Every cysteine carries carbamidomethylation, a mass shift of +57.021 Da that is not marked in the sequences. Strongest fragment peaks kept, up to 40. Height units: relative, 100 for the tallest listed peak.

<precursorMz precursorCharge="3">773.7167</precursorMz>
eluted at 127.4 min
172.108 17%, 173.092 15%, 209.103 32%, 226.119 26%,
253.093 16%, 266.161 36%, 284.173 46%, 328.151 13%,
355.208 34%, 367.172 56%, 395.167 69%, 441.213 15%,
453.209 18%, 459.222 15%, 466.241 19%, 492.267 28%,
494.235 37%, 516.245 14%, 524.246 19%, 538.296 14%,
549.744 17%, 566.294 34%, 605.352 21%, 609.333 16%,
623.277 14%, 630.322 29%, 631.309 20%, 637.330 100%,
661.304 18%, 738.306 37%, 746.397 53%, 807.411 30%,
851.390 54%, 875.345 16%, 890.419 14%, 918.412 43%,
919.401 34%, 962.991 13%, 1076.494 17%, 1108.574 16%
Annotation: no ion series assigned
Sequences that fit: unassigned

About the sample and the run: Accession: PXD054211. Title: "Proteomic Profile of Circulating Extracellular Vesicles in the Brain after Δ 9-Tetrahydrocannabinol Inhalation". The sample was prepared from Rattus norvegicus. The sample: strain: Wistar; material: cerebrospinal fluid extracellular vesicles; extract: size-exclusion EV isolation, RIPA lysis, tryptic digest. enzyme=trypsin. MS/MS acquired on Q Exactive HF-X.